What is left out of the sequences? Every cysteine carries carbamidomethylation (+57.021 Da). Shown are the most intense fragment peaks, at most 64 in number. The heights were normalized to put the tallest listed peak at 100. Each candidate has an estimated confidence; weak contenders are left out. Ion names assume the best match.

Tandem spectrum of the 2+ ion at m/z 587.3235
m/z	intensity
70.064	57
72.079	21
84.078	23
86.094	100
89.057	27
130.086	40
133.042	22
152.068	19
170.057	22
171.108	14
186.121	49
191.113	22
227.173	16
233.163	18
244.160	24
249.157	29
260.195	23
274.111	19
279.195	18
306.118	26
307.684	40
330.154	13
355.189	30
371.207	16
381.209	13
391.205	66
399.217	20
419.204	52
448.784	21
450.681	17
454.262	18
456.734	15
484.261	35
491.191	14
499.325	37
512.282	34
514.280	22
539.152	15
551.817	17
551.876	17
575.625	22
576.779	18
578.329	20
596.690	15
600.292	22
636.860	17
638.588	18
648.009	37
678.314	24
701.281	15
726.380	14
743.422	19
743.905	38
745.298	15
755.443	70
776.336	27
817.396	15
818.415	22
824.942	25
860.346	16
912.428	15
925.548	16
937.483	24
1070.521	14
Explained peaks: 70.064 is imm. P; 86.094 is imm. L/I; 130.086 is y1-NH3; 306.118 is b3; 391.205 is a4; 419.204 is b4; 456.734 is b9-H2O++; 755.443 is y7; 817.396 is b8; 925.548 is y9
Proposed peptide: [Gln->pyro-Glu]-QHGLPMGLLPK (prob. 90%)
Chemical formula: C54H88N14O13S
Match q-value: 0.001
Measured neutral mass: 1172.632 Da

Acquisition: The analysed material came from Morus alba. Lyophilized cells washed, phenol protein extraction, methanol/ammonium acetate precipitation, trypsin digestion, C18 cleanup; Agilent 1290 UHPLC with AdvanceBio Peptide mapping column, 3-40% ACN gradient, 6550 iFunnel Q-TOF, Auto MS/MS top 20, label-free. Conditions of this sample: material: suspension culture cells; extract: total protein, phenol extraction, tryptic digest; treatment: control (unelicited); time: 72 h. Proteins were digested with trypsin. MS/MS on 6550 iFunnel Q-TOF LC/MS, fragmentation by CID.